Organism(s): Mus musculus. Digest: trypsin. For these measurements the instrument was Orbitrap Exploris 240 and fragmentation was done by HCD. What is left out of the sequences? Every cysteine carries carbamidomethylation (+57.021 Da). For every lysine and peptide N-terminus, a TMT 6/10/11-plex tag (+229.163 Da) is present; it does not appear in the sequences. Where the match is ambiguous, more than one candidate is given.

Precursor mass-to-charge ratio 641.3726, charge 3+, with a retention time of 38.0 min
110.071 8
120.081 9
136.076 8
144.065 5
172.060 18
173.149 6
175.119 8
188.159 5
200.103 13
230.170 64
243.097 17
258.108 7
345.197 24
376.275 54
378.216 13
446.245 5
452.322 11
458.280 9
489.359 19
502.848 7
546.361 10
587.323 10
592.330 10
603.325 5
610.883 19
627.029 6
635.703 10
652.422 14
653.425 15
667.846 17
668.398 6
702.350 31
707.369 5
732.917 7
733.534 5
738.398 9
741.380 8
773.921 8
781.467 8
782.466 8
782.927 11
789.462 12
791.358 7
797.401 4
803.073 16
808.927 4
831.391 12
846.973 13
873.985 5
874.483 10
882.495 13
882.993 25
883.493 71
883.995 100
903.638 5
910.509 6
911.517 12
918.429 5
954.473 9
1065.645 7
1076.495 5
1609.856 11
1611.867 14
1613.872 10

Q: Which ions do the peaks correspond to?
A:
376.28: y1 +K
733.53: y2 +K
903.64: y4 +GL
452.32: y4++
502.85: y5++ +T
546.36: y6++ +S
610.88: y7++ +E
668.40: y8++ +D
732.92: y9++ +E
789.46: y10++ +I
345.20: b1 +D
458.28: b2 +I
587.32: b3 +E
702.35: b4 +D
831.39: b5 +E
918.43: b6 +S
1076.50: b8 +TG
773.92: b10++ +LK
230.17: whole tag

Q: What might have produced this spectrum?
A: DIEDESTGLKK
Chance of being right: 0.99

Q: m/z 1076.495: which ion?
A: The annotation at m/z 1076.495 is b8, which stands for the first 8 residues (DIEDESTG), charge 1+.